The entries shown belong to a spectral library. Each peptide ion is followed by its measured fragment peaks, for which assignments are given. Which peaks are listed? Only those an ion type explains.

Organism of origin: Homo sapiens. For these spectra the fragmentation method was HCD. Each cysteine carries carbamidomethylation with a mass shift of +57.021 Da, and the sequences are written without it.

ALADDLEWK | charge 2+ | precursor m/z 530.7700
147.11 4 y1
157.13 56 a2
185.13 39 b2
256.17 5 b3
333.19 9 y2
438.71 1 y7^2
444.22 1 y3-H2O
462.24 2 y3
495.25 6 y8^2
575.32 5 y4
690.35 8 y5
805.37 23 y6
876.41 100 y7
989.49 2 y8
Assignment confidence: firm, 99%